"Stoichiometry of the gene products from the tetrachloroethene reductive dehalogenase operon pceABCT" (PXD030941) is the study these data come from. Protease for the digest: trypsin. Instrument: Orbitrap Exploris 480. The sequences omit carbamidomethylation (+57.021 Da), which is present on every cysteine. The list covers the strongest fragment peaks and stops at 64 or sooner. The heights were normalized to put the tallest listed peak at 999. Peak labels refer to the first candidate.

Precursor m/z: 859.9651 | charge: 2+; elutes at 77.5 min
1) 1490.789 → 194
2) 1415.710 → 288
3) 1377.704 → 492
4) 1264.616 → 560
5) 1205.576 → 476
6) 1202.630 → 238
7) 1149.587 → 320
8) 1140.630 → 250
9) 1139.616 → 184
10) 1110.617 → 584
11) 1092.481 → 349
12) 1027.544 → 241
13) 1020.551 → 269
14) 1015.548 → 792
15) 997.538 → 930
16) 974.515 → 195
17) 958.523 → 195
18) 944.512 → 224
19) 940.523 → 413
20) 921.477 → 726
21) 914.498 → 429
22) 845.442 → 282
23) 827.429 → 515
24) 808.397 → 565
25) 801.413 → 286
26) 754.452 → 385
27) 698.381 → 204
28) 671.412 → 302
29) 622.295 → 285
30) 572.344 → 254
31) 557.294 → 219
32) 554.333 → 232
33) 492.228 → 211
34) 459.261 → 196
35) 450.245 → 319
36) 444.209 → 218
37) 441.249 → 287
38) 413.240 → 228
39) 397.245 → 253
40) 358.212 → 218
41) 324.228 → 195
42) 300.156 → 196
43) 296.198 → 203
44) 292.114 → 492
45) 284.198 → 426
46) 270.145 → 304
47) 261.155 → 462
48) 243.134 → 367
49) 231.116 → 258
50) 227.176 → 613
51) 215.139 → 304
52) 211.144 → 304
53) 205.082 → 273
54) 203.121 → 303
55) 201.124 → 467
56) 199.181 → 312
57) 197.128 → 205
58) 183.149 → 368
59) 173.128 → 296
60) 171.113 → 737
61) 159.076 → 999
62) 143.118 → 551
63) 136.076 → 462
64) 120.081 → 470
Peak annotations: {"y2": 205.082, "y3": 292.114, "y5": 492.228, "b2": 171.113, "b3": 284.198, "b4": 413.240, "b6": 557.294, "b8": 801.413, "b9": 914.498, "b10": 1015.548, "b10-H2O": 997.538, "b11-H2O": 1110.617, "a2": 143.118, "int(IEG)": 300.156, "int(PFI)": 358.212, "int(PFIT)": 459.261, "int(PFITL)": 572.344, "int(PFITLV)": 671.412, "imm. F": 120.081}
Proposed sequence: AVIEGSPFITLVTVSAD
Confidence in the match: confident
Modified residues: none; Formula: C78H127N17O26; Calculated monoisotopic mass: 1717.9138 Da; Error: +1.1 ppm; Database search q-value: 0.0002; Neutral mass: 1717.916 Da; Residues the ladder does not order: A1-V2, G5-S6, P7-F8, L11-V12, T13-V14, A16-D17